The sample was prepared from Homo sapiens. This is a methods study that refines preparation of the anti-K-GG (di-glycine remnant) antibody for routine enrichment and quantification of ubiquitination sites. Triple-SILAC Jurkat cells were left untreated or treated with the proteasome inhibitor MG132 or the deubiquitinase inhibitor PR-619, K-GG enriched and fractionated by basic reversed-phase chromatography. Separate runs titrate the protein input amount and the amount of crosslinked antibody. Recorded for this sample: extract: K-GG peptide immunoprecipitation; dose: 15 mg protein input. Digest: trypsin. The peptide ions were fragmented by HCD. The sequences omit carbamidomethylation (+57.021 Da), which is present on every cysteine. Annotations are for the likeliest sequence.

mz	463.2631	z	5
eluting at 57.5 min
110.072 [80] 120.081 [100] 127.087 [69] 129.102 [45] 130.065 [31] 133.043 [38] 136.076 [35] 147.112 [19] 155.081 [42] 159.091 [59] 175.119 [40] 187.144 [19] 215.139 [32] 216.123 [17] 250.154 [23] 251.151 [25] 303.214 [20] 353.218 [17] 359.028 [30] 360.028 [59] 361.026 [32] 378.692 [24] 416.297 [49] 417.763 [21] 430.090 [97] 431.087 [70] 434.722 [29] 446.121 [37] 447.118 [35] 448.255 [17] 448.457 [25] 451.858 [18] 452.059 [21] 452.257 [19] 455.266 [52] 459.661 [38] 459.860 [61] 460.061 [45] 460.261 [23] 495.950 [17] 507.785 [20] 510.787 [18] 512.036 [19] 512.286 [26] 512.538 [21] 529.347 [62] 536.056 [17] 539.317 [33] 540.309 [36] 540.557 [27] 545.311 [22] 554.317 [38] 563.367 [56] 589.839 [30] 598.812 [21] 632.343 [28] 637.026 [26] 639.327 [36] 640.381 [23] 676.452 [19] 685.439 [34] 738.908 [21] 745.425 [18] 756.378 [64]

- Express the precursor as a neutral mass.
  (m/z − 1.00728) × 5 = 2311.279 Da.

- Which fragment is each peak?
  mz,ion
175.119,y1 +R
303.214,y2 +K
416.297,y3 +L
563.367,y4 +F
676.452,y5 +L
539.317,y9 2+
589.839,y10 2+ +T
495.950,y13 3+ +LGH
451.858,y20 5+
155.081,b2 +GP
738.908,b15 2+
250.154,b3-H2O
127.087,a2
459.661,p-H2O 5+
459.860,p-NH3 5+
110.072,imm(H)
120.081,imm(F)
133.043,imm(C(cam))
452.059,y20 5+ M+1
452.257,y20 5+ M+2
460.061,p-NH3 5+ M+1
460.261,p-NH3 5+ M+2

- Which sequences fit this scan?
  GPLHHATILGHTGLACLFLKR
Match probability: 99%
Also possible: none